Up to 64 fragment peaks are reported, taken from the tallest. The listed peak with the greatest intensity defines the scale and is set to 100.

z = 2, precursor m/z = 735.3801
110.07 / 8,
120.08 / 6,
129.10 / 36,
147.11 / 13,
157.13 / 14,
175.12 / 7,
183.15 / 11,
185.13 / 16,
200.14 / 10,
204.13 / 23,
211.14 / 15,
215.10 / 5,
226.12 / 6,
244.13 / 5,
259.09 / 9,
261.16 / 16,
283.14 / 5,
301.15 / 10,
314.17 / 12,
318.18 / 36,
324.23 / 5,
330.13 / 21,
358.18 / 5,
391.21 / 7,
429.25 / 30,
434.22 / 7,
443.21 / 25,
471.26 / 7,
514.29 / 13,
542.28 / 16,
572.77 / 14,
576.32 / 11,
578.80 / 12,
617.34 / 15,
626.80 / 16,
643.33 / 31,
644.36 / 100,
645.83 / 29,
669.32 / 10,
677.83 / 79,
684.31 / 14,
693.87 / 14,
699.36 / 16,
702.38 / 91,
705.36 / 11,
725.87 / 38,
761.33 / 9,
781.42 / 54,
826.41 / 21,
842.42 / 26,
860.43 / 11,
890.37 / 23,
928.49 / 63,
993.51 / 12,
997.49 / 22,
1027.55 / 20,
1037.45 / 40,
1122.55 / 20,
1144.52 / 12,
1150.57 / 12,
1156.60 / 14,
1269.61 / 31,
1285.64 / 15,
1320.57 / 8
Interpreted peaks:
y1 175.12
y3 434.22
y5 644.36
y6 781.42
y6++ 391.21
y7 928.49
y8 1027.55
y8++ 514.29
y9 1156.60
y9++ 578.80
y10 1285.64
y10++ 643.33
b2 185.13
b3 314.17
b4 443.21
b5 542.28
b7 826.41
a2 157.13
imm. H 110.07
imm. F 120.08
Call: ALEEVFHPIMQR
Estimated probability: 99%
Molecular formula: C66H104N18O18S | Theoretical neutral mass: 1468.7497 Da | Explained intensity: 35% | Backbone bonds with an ion: 8 of 11 | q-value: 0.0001 | Measured neutral mass: 1468.746 Da

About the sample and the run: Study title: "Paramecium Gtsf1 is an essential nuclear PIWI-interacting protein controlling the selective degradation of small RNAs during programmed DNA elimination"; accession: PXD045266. This one is from Paramecium triaurelia. Experimental condition: strain: 51; material: whole cells; time: about 1.5 h before onset of autogamy; extract: anti-FLAG immunoprecipitation. Protease for the digest: trypsin. Instrument used: LTQ Orbitrap Elite.